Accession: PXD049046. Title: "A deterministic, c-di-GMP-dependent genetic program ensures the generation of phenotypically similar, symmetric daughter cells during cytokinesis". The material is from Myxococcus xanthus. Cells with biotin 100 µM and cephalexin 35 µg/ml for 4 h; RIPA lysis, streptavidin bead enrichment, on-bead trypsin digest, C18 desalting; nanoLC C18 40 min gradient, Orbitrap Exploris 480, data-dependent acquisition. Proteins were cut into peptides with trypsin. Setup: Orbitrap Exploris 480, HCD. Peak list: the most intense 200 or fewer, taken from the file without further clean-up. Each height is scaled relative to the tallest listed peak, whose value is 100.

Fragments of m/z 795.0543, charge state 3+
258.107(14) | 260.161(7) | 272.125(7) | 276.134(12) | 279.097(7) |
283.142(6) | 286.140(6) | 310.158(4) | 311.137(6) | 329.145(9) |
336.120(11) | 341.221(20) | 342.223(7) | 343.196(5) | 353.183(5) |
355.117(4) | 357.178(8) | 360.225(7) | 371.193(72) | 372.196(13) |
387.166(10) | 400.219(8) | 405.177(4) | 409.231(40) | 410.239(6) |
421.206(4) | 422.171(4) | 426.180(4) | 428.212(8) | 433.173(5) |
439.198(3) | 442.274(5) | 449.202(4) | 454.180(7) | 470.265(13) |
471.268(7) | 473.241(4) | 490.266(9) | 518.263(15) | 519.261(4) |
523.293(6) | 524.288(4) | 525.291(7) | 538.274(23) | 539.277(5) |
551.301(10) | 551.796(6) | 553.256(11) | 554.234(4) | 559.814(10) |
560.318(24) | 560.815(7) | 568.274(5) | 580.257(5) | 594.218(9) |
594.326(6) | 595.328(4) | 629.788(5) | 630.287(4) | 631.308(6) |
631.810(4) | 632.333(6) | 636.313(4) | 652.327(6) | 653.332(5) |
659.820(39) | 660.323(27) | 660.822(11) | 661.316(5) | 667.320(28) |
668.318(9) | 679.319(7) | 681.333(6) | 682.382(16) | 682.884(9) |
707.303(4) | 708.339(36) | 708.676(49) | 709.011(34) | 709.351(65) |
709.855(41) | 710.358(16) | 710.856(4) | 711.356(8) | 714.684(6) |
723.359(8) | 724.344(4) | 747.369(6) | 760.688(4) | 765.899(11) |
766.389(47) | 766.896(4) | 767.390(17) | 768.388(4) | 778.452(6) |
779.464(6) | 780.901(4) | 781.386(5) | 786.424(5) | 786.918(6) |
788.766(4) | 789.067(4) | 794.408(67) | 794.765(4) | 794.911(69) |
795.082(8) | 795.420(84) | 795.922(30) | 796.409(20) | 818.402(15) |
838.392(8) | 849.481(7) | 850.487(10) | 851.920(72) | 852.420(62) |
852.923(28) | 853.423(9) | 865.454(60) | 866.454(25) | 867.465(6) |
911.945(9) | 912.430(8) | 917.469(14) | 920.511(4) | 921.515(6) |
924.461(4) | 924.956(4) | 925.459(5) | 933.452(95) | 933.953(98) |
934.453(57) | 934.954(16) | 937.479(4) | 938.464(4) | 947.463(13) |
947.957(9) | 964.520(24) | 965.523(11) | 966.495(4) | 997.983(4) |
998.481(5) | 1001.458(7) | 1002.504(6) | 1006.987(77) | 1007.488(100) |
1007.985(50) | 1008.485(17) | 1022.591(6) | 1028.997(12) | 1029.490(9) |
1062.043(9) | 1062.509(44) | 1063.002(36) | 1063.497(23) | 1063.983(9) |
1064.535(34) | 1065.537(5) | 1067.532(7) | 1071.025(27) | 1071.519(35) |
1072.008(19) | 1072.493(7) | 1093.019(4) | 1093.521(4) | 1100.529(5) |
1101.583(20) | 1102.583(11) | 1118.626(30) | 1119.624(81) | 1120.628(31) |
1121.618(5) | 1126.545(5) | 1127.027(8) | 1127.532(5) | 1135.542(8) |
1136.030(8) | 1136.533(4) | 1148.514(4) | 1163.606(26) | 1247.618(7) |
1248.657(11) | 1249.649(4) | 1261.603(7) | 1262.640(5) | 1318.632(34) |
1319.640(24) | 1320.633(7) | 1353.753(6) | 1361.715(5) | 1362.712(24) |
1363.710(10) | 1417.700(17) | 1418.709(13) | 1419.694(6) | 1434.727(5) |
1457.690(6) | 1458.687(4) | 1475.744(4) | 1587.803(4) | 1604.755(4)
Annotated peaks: 258.107 is internal-EQ, 276.134 is internal-QF, 279.097 is internal-YD, 286.140 is internal-DGI, 311.137 is internal-FY, 336.120 is internal-YDG, 343.196 is a3, 353.183 is b3-18, 355.117 is internal-GC(+57.02)H, 371.193 is b3, 372.196 is b3 M+1, 387.166 is internal-EQF-18, 405.177 is internal-EQF, 409.231 is y3, 439.198 is internal-QFY, 449.202 is internal-YDGI, 490.266 is a4, 518.263 is b4, 538.274 is y4, 539.277 is y4 M+1, 551.301 is y9^2, 631.308 is y10^2, 631.810 is y10^2 M+1, 653.332 is a5, 659.820 is y11^2, 660.323 is y11^2 M+1, 660.822 is y11^2 M+2, 667.320 is y5, 668.318 is y5 M+1, 681.333 is b5, 709.351 is y12^2, 709.855 is y12^2 M+1, 710.358 is y12^2 M+2, 710.856 is y12^2 M+3, 765.899 is y13^2, 766.389 is y6, 767.390 is y6 M+1, 768.388 is y6 M+2, 851.920 is y15^2, 852.420 is y15^2 M+1, 852.923 is y15^2 M+2, 853.423 is y15^2 M+3, 865.454 is y7, 866.454 is y7 M+1, 867.465 is y7 M+2, 924.461 is y16-18^2, 924.956 is y16-18^2 M+1, 925.459 is y16-18^2 M+2, 933.452 is y16^2, 933.953 is y16^2 M+1, 934.453 is y16^2 M+2, 934.954 is y16^2 M+3, 964.520 is y8, 965.523 is y8 M+1, 997.983 is y17-18^2, 998.481 is y17-18^2 M+1, 1006.987 is y17^2, 1007.488 is y17^2 M+1, 1007.985 is y17^2 M+2, 1008.485 is y17^2 M+3, 1062.509 is y18-17^2, 1063.002 is y18-17^2 M+1, 1063.497 is y18-17^2 M+2, 1071.025 is y18^2, 1071.519 is y18^2 M+1, 1101.583 is y9, 1102.583 is y9 M+1, 1126.545 is y19-18^2, 1127.027 is y19-17^2, 1127.532 is y19-17^2 M+1, 1135.542 is y19^2, 1261.603 is y10, 1318.632 is y11, 1319.640 is y11 M+1, 1320.633 is y11 M+2, 1417.700 is y12, 1418.709 is y12 M+1, 1587.803 is y14
Candidates, best first: {"LEQFYDGIVGC(+57.02)HVVVEEPHR": "high, 99%"}
Formula: C106H159N29O32S | Explained intensity: 57% | Backbone bonds with an ion: 17 of 19 | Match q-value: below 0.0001 | Measured neutral mass: 2382.141 Da
Probably co-isolated: GVDGVVFVADSQIER/2 at m/z 795.91, with 272.125 is b3, 329.145 is b4, 428.212 is b5, 632.333 is y5, 747.369 is y6, 818.402 is y7, 917.469 is y8, 1064.535 is y9, 1163.606 is y10, 1434.727 is y13